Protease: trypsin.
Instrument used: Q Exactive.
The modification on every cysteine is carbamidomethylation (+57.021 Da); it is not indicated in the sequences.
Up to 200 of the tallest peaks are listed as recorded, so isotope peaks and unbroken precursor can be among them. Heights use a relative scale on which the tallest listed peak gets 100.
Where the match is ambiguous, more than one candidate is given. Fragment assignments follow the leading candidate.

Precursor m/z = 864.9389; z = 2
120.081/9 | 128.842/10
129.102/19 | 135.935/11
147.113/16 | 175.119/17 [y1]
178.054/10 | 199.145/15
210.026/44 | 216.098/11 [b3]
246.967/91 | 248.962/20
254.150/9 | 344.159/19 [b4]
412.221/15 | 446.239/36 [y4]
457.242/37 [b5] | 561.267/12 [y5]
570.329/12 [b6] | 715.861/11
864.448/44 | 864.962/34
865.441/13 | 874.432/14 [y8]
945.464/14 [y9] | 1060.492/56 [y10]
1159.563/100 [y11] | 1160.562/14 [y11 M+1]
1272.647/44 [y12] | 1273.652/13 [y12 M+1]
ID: TGGQLIVDALEAN(deam)GVDR
Reliability: 0.99
Mods: deamidation on N13
Monoisotopic mass: 1727.8690 Da
Precursor mass error: -3.3 ppm
Explained intensity: 52%
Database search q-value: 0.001
Observed mass: 1727.863 Da
Residues whose order the peaks leave open: T1-G3, L10-A12, G14-D16